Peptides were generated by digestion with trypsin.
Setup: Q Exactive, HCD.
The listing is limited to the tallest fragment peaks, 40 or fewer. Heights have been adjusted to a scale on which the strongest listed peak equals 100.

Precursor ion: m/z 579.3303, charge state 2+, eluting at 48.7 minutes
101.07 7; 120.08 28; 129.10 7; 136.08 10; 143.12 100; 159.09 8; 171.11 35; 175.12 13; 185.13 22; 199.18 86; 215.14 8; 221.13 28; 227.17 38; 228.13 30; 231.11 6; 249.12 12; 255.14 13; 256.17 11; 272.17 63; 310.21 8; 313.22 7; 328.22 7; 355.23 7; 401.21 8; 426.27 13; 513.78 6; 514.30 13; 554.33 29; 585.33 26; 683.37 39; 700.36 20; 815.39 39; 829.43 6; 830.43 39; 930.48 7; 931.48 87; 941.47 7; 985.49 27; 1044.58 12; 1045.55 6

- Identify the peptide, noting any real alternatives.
    ILTFEQAVAR(+10.01), probability 0.99

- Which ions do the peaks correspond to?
  Imm-Q = 101.07, Imm-F = 120.08, internal-AV-CO = 143.12, internal-AV = 171.11, y1 = 185.13, a2 = 199.18, internal-LT = 215.14, internal-TF-CO = 221.13, b2 = 227.17, internal-TF-H2O = 231.11, internal-TF = 249.12, y2 = 256.17, b3-H2O = 310.21, b3 = 328.22, y3 = 355.23, y4 = 426.27, y9-H2O^2 = 513.78, y5 = 554.33, y6 = 683.37, y7 = 830.43, y8 = 931.48, y9 = 1044.58

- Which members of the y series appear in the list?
  y1, y2, y3, y4, y5, y6, y7, y8 and y9.

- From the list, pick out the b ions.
  b2 and b3.

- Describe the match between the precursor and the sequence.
  Computed m/z 579.3313, giving -1.7 ppm error.